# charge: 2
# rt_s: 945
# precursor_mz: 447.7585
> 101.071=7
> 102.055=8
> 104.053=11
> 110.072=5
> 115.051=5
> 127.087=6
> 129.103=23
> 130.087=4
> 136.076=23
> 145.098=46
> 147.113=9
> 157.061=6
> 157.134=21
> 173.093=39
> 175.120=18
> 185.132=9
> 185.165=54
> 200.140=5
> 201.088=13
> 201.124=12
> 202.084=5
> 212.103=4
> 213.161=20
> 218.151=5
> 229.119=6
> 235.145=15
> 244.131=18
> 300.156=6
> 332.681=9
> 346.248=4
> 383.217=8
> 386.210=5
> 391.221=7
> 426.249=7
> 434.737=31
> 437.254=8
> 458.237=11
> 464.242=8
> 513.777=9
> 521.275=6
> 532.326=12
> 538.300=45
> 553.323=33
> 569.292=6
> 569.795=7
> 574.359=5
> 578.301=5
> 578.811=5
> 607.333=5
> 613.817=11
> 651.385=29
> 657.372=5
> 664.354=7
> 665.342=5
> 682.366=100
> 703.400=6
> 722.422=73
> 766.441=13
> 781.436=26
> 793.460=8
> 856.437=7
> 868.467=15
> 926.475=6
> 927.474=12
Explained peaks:
175.120	y1
437.254	y3
538.300	y4
651.385	y5
722.422	y6
793.460	y7
173.093	b2
244.131	b3
521.275	y4-NH3
145.098	a2
136.076	imm Y
Leading candidate: TAAITYVR 0.99
Theoretical neutral mass: 893.4971 Da | Share of listed intensity explained: 33% | Backbone bonds with an ion: 6 of 7 | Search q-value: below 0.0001 | Precursor neutral mass: 893.502 Da | Residues the ladder does not order: Y6-V7

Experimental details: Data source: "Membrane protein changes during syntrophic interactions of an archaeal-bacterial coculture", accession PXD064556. The study covers Nitratidesulfovibrio vulgaris str. Hildenborough and Methanococcus maripaludis S2. Protease used: trypsin. How were the spectra acquired? On Orbitrap Exploris 480, using HCD.